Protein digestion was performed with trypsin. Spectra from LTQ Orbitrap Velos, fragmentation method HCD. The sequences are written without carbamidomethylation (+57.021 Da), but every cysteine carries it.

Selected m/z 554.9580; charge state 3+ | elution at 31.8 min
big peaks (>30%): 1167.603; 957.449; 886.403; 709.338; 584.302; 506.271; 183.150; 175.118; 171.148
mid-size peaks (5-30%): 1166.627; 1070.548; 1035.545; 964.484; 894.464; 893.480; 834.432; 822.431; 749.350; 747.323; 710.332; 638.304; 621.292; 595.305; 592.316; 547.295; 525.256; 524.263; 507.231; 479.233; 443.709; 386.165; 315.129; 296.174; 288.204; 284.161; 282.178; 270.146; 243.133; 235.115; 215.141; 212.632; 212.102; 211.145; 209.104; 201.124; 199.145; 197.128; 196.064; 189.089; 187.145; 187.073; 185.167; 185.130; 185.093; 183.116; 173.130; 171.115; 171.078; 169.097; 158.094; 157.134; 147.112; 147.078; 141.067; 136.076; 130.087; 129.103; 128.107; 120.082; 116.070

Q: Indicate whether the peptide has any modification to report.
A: Modifications to report: none.

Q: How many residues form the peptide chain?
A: It has 16 residues.

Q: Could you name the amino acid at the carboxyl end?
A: R, that is, arginine.

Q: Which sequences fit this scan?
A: VTLGEQAAALANPHDR (confident, 99%)

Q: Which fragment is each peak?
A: 158.094 [y_1-NH3]; 173.130 [a_2]; 175.118 [y_1]; 183.116 [b_2-H2O]; 201.124 [b_2]; 507.231 [y_4-NH3]; 524.263 [y_4]; 638.304 [y_5]; 709.338 [y_6]; 822.431 [y_7]; 964.484 [y_9]; 1035.545 [y_10]

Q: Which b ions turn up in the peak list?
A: b2.

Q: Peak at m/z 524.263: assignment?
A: The m/z 524.263 peak is y_4, meaning the last 4 residues (PHDR), charge 1+.